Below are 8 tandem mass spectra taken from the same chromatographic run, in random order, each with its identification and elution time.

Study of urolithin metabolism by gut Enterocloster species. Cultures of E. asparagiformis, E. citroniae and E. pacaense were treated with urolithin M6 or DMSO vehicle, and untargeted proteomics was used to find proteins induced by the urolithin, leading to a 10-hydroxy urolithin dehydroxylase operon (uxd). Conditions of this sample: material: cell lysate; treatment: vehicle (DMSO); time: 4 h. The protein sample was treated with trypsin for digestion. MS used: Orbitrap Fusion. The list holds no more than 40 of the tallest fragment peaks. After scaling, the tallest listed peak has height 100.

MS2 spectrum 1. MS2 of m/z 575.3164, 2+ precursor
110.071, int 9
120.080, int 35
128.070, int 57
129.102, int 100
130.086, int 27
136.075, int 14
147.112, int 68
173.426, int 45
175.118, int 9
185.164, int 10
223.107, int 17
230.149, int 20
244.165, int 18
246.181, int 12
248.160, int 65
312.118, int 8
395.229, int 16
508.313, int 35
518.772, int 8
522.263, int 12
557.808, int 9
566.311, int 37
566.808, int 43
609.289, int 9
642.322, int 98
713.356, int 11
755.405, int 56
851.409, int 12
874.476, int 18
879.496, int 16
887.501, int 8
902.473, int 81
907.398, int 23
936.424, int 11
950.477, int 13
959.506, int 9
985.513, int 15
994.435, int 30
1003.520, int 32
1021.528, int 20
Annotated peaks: 147.112 [y1], 248.160 [y2], 395.229 [y3], 508.313 [y4], 518.772 [y8++], 642.322 [b5], 755.405 [b6], 902.473 [b7], 1003.520 [b8], 129.102 [y1-H2O], 130.086 [y1-NH3], 230.149 [y2-H2O], 985.513 [b8-H2O], 874.476 [a7], 566.311 [p-H2O++], 566.808 [p-NH3++], 120.080 [imm(F)]
Proposed peptide: IQREDIFTK
P(correct): 99%
Competing matches: nothing close
Eluted at 55.8 min

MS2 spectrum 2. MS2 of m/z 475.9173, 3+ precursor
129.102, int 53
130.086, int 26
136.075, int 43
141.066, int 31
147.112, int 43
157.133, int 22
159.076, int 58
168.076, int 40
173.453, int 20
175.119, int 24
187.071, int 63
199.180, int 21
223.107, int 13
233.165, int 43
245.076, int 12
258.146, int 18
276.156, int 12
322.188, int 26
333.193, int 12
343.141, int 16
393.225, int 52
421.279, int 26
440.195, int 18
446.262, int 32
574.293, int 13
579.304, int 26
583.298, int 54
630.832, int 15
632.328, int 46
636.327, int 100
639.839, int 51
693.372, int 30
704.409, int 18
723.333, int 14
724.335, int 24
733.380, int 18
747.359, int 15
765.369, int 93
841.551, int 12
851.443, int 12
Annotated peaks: 147.112 [y1], 276.156 [y2], 446.262 [y4], 632.328 [y6], 733.380 [y7], 583.298 [y10++], 639.839 [y11++], 693.372 [b5], 851.443 [b7], 129.102 [y1-H2O], 130.086 [y1-NH3], 258.146 [y2-H2O], 574.293 [y10-H2O++], 630.832 [y11-H2O++], 233.165 [a2]
Proposed peptide: FIRFETGEGLEK
P(correct): 99%
Competing matches: nothing close
Eluted at 79.0 min

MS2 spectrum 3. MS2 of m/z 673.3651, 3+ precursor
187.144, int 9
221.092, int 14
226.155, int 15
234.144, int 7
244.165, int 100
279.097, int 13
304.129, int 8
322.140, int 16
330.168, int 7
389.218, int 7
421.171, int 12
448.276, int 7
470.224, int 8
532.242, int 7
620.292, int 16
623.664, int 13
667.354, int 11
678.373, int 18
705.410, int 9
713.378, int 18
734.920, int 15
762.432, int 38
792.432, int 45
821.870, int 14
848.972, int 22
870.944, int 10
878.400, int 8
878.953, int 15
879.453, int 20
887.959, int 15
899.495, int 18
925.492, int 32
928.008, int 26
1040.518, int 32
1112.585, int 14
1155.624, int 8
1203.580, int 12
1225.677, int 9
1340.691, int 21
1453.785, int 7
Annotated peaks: 244.165 [y2], 713.378 [y6], 1155.624 [y10], 678.373 [y12++], 734.920 [y13++], 792.432 [y14++], 848.972 [y15++], 899.495 [y16++], 928.008 [y17++], 221.092 [b2], 322.140 [b3], 887.959 [b16++], 226.155 [y2-H2O], 304.129 [b3-H2O], 532.242 [b5-H2O], 878.953 [b16-H2O++], 879.453 [b16-NH3++], 667.354 [p-H2O+++], 470.224 [int(PEKD)]
Proposed peptide: YGTLDITVNLSKPEKDPK
P(correct): 99%
Competing matches: nothing close
Eluted at 82.5 min

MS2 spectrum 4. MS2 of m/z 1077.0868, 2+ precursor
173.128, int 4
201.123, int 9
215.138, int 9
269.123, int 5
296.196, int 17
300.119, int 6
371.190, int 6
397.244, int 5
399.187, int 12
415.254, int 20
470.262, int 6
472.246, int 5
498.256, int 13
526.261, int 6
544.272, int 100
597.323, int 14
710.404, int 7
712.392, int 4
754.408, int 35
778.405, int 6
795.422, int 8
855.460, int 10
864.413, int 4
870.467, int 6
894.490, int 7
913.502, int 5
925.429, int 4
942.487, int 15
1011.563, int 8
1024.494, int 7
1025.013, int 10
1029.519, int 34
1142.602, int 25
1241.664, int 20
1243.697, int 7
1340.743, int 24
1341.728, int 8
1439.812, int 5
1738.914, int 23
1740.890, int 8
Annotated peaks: 544.272 [y5], 754.408 [y7], 855.460 [y8], 942.487 [y9], 1029.519 [y10], 1142.602 [y11], 1241.664 [y12], 1340.743 [y13], 1439.812 [y14], 1738.914 [y17], 201.123 [b2], 415.254 [b4], 1011.563 [b10], 526.261 [y5-H2O], 296.196 [b3-H2O], 397.244 [b4-H2O], 795.422 [b8-H2O], 894.490 [b9-H2O], 173.128 [a2], 215.138 [int(TI)], 269.123 [int(PGN)], 300.119 [int(PSD)], 399.187 [int(PSDV)], 498.256 [int(PSDVV)], 597.323 [int(PSDVVV)]
Proposed peptide: VTITPSDVVVLSSTPIPGNEK
P(correct): 99%
Competing matches: nothing close
Eluted at 116.8 min

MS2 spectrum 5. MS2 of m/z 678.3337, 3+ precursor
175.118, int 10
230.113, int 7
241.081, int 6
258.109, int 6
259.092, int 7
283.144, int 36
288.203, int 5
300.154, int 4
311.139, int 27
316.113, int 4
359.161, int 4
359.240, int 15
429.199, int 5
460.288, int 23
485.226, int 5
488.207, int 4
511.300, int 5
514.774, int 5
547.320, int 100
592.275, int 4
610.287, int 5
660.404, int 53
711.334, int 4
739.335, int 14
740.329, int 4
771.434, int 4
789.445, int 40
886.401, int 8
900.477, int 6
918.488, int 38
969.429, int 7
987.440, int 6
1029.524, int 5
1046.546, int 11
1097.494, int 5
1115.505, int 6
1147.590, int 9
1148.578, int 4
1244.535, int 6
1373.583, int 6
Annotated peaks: 175.118 [y1], 288.203 [y2], 359.240 [y3], 460.288 [y4], 547.320 [y5], 660.404 [y6], 789.445 [y7], 918.488 [y8], 1046.546 [y9], 1147.590 [y10], 311.139 [b2], 610.287 [b5], 739.335 [b6], 886.401 [b7], 987.440 [b8], 1115.505 [b9], 1244.535 [b10], 1373.583 [b11], 771.434 [y7-H2O], 900.477 [y8-H2O], 1029.524 [y9-NH3], 514.774 [y9-H2O++], 592.275 [b5-H2O], 969.429 [b8-H2O], 1097.494 [b9-H2O], 283.144 [a2], 711.334 [a6], 230.113 [int(TQ)], 241.081 [int(EE-H2O)], 258.109 [int(QE)], 259.092 [int(EE)], 300.154 [int(LGE)], 316.113 [int(GEE)], 429.199 [int(LGEE)]
Proposed peptide: YFLGEEFTQEEISTALR
P(correct): 99%
Competing matches: nothing close
Eluted at 133.6 min

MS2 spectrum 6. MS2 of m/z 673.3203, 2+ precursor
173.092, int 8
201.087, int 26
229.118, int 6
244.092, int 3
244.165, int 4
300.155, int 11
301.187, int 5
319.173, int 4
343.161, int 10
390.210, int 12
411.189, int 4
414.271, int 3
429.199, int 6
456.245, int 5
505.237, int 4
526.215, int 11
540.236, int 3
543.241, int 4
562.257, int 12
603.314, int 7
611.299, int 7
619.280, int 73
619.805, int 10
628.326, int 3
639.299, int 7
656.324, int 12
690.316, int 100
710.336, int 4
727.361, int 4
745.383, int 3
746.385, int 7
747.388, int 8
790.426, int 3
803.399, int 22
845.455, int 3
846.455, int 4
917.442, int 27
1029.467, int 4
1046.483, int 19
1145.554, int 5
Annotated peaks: 319.173 [y3], 390.210 [y4], 505.237 [y5], 562.257 [y6], 619.280 [y7], 690.316 [y8], 803.399 [y9], 917.442 [y10], 1046.483 [y11], 1145.554 [y12], 201.087 [b2], 300.155 [b3], 429.199 [b4], 543.241 [b5], 656.324 [b6], 727.361 [b7], 1029.467 [y11-NH3], 411.189 [b4-H2O], 526.215 [b5-NH3], 639.299 [b6-NH3], 710.336 [b7-NH3], 173.092 [a2], 628.326 [a6], 229.118 [int(EV)], 244.092 [int(EN)], 343.161 [int(VEN)], 456.245 [int(VENL)]
Proposed peptide: AEVENLAGGDASGR
P(correct): 99%
Competing matches: nothing close
Eluted at 54.7 min

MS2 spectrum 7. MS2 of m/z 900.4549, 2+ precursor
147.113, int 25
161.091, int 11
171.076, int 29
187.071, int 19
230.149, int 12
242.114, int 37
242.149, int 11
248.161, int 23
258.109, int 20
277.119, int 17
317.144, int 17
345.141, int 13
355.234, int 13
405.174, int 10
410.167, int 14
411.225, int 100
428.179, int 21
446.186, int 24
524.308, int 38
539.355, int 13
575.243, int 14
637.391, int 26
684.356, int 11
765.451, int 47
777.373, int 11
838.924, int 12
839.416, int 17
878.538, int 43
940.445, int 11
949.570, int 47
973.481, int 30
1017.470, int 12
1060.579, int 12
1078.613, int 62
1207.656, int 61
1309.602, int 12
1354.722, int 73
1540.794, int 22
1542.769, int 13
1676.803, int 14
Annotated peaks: 147.113 [y1], 248.161 [y2], 411.225 [y3], 524.308 [y4], 637.391 [y5], 765.451 [y6], 878.538 [y7], 949.570 [y8], 1078.613 [y9], 1207.656 [y10], 1354.722 [y11], 1540.794 [y13], 317.144 [b4], 446.186 [b5], 230.149 [y2-H2O], 171.076 [b2-H2O], 242.114 [b3-H2O], 428.179 [b5-H2O], 575.243 [b6-H2O], 161.091 [a2], 187.071 [int(GE)], 242.149 [int(IQ)], 258.109 [int(AGE)], 277.119 [int(EF)], 345.141 [int(SAGE)], 355.234 [int(IQL)], 405.174 [int(AGEF)]
Proposed peptide: TSAGEFEEAIQLIYTK
P(correct): 99%
Competing matches: nothing close
Eluted at 136.0 min

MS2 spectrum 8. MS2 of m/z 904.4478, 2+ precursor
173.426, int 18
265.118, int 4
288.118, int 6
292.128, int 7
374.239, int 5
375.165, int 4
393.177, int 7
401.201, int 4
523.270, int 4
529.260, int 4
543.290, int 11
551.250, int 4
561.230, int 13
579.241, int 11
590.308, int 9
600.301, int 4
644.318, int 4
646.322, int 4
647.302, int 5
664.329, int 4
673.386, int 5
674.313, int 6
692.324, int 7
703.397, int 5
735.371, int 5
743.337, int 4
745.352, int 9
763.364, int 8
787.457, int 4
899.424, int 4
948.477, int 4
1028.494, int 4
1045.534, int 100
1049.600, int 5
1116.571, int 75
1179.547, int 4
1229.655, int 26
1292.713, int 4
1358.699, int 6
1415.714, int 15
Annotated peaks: 374.239 [y4], 590.308 [y6], 703.397 [y7], 948.477 [y9], 1045.534 [y10], 523.270 [y10++], 1116.571 [y11], 1229.655 [y12], 1358.699 [y13], 1415.714 [y14], 292.128 [b3], 393.177 [b4], 579.241 [b6], 692.324 [b7], 763.364 [b8], 375.165 [b4-H2O], 561.230 [b6-H2O], 674.313 [b7-H2O], 745.352 [b8-H2O], 551.250 [a6], 664.329 [a7], 735.371 [a8], 265.118 [int(YT)], 288.118 [int(TGE)], 401.201 [int(TGEI)]
Proposed peptide: GAYTGEIAPNMLTDAGVK
P(correct): 99%
Competing matches: nothing close
Eluted at 102.9 min